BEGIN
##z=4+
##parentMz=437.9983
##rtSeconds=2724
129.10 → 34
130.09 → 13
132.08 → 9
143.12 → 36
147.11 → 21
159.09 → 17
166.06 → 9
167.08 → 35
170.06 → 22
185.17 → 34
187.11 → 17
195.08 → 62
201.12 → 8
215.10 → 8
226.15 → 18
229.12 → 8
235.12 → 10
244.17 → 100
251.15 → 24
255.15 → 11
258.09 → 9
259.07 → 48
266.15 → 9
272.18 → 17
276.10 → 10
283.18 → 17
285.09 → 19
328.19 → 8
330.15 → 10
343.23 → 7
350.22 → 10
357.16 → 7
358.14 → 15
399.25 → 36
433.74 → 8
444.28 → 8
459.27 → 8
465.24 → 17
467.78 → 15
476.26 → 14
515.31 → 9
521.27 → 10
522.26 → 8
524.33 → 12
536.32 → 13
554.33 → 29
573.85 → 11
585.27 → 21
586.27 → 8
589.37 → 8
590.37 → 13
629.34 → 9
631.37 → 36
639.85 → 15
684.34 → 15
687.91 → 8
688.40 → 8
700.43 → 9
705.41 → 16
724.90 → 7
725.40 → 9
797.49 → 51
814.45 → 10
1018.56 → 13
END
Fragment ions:
| m/z | ion |
|---|---|
| 129.10 | y1-H2O |
| 130.09 | y1-NH3 |
| 147.11 | y1 |
| 187.11 | internal-DV-CO |
| 201.12 | internal-TV |
| 215.10 | internal-DV |
| 226.15 | y2-H2O |
| 229.12 | internal-ID |
| 235.12 | internal-HP |
| 244.17 | y2 |
| 251.15 | internal-LH |
| 258.09 | b2-H2O |
| 259.07 | b2-NH3 |
| 276.10 | b2 |
| 283.18 | internal-PGK |
| 328.19 | internal-VID |
| 343.23 | y3 |
| 350.22 | internal-VLH |
| 357.16 | b3-H2O |
| 358.14 | b3-NH3 |
| 399.25 | y8^2 |
| 433.74 | precursor-NH3^4 |
| 444.28 | y4 |
| 459.27 | y9-NH3^2 |
| 465.24 | internal-DVLH |
| 467.78 | y9^2 |
| 515.31 | y5 |
| 524.33 | y10^2 |
| 554.33 | internal-PGKATV |
| 573.85 | y11^2 |
| 585.27 | b5-H2O |
| 631.37 | y12^2 |
| 684.34 | b6-H2O |
| 687.91 | y13^2 |
| 688.40 | y13^2 M+1 |
| 700.43 | y7 |
| 797.49 | y8 |
Ranking:
1. QM[Oxidation]VIDVLHPGKATVPK - 0.99
Explained intensity: 61% | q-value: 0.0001

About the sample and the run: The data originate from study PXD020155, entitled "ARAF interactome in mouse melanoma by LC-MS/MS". Organism: Mus musculus. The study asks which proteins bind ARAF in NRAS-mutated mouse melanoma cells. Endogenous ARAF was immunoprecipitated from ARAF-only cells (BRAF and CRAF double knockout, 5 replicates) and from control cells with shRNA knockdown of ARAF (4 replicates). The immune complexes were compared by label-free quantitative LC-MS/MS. Conditions of this sample: strain: NRAS-mutated mouse melanoma cells; material: cultured melanoma cells; medium: HAM F-12 with 10% fetal bovine serum; extract: anti-ARAF immunoprecipitation, on-bead tryptic digest. Cleavage enzyme: trypsin. Instrument: Q Exactive HF-X (fragmentation by HCD).